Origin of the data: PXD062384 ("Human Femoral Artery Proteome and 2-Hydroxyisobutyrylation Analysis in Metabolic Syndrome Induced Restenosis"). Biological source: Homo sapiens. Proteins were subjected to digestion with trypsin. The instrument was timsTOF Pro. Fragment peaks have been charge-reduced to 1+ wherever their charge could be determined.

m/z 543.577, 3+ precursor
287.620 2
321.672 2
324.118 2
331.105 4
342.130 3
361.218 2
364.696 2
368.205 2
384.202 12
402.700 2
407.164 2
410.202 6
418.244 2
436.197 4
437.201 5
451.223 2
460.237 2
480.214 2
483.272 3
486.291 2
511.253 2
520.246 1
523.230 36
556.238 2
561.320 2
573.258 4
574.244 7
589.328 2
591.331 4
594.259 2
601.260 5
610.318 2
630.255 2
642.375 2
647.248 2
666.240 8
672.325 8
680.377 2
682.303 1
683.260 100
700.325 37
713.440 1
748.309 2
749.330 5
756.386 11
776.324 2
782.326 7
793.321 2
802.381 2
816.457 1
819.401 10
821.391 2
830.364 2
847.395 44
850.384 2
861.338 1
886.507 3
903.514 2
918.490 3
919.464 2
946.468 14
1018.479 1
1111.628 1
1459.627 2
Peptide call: VFHVGC[Carbamidomethyl]FVC[Carbamidomethyl]STC[Carbamidomethyl]R (confidence 99%)
PTMs: carbamidomethylation on C6, carbamidomethylation on C9 and carbamidomethylation on C12
Calculated monoisotopic mass: 1627.7058 Da
From protein: Thyroid receptor-interacting protein 6 (TRIP6, Q15654)
Location: 299-311
Precursor neutral mass: 1627.709 Da
Order taken from the database: V1-H3, G5-C6, T11-R13
Ions assigned:
y3 436.197
y4 523.230
y5 683.260
y5^2 342.130
y6 782.326
b3 384.202
b4 483.272
b6 700.325
b7 847.395
b8 946.468
y5-NH3 666.240
b6-H2O 682.303
a6 672.325
a7 819.401